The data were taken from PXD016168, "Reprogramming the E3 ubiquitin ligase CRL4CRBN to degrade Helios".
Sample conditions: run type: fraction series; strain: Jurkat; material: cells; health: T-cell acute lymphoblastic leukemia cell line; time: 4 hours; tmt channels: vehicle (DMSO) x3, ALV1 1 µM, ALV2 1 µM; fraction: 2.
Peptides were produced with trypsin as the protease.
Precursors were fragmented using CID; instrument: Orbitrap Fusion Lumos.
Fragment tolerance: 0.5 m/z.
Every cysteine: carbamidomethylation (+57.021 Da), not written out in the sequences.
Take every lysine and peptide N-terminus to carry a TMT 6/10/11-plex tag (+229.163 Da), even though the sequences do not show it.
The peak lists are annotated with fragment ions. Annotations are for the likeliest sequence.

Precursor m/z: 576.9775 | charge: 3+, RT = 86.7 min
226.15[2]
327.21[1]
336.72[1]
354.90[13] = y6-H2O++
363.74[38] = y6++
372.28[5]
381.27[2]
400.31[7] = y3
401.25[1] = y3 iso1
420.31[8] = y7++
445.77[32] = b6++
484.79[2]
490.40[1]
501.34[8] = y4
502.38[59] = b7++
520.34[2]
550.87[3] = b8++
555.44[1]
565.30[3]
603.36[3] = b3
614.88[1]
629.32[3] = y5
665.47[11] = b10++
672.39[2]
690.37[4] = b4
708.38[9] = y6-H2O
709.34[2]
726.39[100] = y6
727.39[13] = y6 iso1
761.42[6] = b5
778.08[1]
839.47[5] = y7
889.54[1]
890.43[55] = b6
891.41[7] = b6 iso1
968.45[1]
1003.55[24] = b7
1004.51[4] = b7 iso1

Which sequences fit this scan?
MEISAELPQTPQR
Conf.: firm, 99%

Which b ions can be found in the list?
b3, b4, b5, b6, b7, b8 and b10.

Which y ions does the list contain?
y3, y4, y5, y6 and y7.

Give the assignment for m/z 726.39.
At m/z 726.39: y6, corresponding to the last 6 residues (PQTPQR), charge 1+.